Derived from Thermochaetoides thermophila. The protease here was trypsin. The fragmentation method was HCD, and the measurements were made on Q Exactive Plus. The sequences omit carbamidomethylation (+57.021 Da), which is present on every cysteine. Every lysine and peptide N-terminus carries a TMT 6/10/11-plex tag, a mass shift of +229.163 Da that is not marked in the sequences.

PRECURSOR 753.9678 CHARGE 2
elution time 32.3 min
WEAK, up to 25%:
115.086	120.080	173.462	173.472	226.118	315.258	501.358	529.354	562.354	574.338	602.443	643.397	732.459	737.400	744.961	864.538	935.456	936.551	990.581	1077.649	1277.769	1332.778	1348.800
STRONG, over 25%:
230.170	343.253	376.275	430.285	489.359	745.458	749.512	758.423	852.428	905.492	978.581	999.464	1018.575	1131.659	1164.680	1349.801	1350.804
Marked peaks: 376.275 y1, 489.359 y2, 602.443 y3, 749.512 y4, 864.538 y5, 978.581 y6, 1077.649 y7, 1164.680 y8, 343.253 b1, 430.285 b2, 529.354 b3, 643.397 b4, 758.423 b5, 905.492 b6, 1018.575 b7, 1131.659 b8, 315.258 a1, 501.358 a3, 990.581 a7, 744.961 parent-H2O²⁺, 745.458 parent-NH3²⁺, 120.080 immonium F, 230.170 whole tag
Sequence: LSVNDFLIK
Estimated confidence: very high
Mods: only the fixed ones
Elemental formula: C65[13C]8H121N13[15N]2O18
Precursor mass error: -0.8 ppm
Share of listed intensity explained: 70%
Backbone bonds with an ion: 8 of 8
Protein match: Dihydrolipoyllysine-residue acetyltransferase component of pyruvate dehydrogenase complex, mitochondrial (CTHT_0032020, G0S4X6)
Organism: Chaetomium thermophilum